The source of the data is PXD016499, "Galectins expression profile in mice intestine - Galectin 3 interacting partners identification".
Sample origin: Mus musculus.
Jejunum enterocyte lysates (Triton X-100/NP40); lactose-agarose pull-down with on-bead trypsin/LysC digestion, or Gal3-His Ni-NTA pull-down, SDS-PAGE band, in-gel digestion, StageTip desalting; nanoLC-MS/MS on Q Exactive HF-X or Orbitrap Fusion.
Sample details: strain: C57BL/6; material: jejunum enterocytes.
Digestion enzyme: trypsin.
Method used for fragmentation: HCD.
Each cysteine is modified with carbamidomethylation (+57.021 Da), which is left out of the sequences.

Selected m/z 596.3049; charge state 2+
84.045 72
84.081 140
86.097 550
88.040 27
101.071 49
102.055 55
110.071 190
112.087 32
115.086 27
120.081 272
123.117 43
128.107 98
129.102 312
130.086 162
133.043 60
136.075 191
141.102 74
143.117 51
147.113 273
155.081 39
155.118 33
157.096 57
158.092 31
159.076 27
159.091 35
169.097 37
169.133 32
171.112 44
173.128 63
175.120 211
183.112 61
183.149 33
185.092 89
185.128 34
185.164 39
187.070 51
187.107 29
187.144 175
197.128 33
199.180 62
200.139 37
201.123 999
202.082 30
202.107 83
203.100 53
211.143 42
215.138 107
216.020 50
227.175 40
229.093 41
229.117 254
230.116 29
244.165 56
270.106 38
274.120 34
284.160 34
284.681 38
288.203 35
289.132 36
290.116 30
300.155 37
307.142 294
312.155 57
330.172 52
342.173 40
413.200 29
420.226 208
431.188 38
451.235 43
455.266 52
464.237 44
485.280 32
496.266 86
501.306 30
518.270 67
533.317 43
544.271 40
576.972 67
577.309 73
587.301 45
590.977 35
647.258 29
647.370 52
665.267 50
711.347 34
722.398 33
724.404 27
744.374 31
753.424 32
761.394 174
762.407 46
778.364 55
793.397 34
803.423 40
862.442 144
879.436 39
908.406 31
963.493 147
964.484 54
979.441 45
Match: DLTTNNILCK, 99%
Modified residues: only the fixed ones | Molecular formula: C49H86N14O18S | Share of listed intensity explained: 55% | Source protein: Sucrase-isomaltase, intestinal (Mgam, A0A571BF69) | Protein positions: 2628-2637 | Stretches of unproven order: D1-L2
Annotation: 84.081 is immonium K-NH3 | 86.097 is immonium L/I | 88.040 is a1 | 129.102 is y1-H2O | 130.086 is y1-NH3 | 133.043 is immonium C(cam) | 147.113 is y1 | 185.092 is int. TT-H2O | 187.144 is int. LT-CO | 197.128 is int. LT-H2O | 199.180 is int. IL-CO | 201.123 is a2 | 203.100 is int. TT | 215.138 is int. LT | 227.175 is int. IL | 229.093 is int. NN | 229.117 is b2 | 274.120 is int. LC | 289.132 is y2-H2O | 290.116 is y2-NH3 | 307.142 is y2 | 312.155 is b3-H2O | 413.200 is b4-H2O | 420.226 is y3 | 431.188 is int. TTNN | 533.317 is y4 | 587.301 is p-H2O(2+) | 744.374 is y6-NH3 | 761.394 is y6 | 862.442 is y7 | 963.493 is y8